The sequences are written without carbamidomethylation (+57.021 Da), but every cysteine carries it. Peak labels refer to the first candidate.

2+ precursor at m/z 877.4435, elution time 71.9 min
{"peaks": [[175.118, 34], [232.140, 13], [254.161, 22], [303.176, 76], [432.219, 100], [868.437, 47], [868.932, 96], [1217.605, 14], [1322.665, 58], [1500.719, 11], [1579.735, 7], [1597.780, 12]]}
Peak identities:
  432.219 y4
  868.932 prec-NH3^2
  1322.665 b13
  868.437 prec-H2O^2
  175.118 y1
  254.161 b2
  1597.780 y16
  1500.719 y15
Best candidate: RPGAPVVSENVTDAGER (confidence 90%)
Molecular formula: C72H120N24O27
Monoisotopic mass: 1752.8755 Da
Cleavages seen: 4 of 16
Observed mass: 1752.872 Da
Residues the ladder does not order: G3-D13, A14-E16

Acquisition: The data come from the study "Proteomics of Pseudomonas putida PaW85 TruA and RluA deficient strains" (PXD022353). The biological material was derived from Pseudomonas putida KT2440. Recorded for this sample: strain: PaW85 (KT2440 isogenic); material: whole cells; genotype: truA deletion; medium: M9 glucose + casamino acids; time: mid-log phase. Enzyme used for proteolysis: trypsin. Measured on LTQ Orbitrap XL.